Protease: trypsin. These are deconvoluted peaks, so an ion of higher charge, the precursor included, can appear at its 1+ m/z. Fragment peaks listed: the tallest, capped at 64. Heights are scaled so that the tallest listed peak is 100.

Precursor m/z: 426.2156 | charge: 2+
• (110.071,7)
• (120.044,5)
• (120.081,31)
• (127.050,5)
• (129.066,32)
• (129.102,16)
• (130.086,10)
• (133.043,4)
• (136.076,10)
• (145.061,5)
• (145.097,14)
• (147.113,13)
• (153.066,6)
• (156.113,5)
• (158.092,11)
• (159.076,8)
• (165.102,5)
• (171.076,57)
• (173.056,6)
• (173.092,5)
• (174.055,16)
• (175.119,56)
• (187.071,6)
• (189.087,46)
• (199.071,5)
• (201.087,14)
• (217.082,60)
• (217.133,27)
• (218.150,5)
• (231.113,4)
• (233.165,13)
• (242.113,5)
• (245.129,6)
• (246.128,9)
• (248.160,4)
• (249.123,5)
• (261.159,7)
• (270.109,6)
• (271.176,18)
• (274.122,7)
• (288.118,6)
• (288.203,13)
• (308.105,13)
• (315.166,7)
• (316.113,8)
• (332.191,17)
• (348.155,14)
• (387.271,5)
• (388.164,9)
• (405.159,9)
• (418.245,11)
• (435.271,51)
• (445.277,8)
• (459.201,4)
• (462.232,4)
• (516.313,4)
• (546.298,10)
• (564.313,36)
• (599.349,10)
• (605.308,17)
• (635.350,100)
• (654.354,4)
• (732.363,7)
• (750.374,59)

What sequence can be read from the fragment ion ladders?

The 2+ precursor at m/z 426.2156 corresponds to a neutral mass of 850.417 Da.

Series: y; read from: C-terminus; start: water plus a proton (19.018):
y1 175.119: +156.101 = R
y2 288.203: +113.084 = L/I
y3 435.271: +147.068 = F
y4 564.313: +129.042 = E
y5 635.350: +71.037 = A
y6 750.374: +115.024 = D
Beyond the last y ion, up to the whole peptide (MH+): 101.05 = T

From a start of one proton (1.007), the b ions read from the N-terminal end:
b2 217.082: +216.075 = a gap (could be D + T, or E + S, in either order)
b3 288.118: +71.036 = A

The peptide TDAEFIR is the match, with a theoretical mass of 850.418 Da. Telling L from I takes more than these masses.

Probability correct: 99%
What each peak is: 175.119: y1 | 288.203: y2 | 435.271: y3 | 564.313: y4 | 635.350: y5 | 750.374: y6 | 217.082: b2 | 288.118: b3 | 158.092: y1-NH3 | 271.176: y2-NH3 | 418.245: y3-NH3 | 546.298: y4-H2O | 732.363: y6-H2O | 199.071: b2-H2O | 270.109: b3-H2O | 189.087: a2 | 159.076: internal DA-CO | 173.092: internal AE-CO | 187.071: internal DA | 201.087: internal AE | 233.165: internal FI-CO | 261.159: internal FI | 316.113: internal DAE | 348.155: internal AEF | 120.081: imm(F)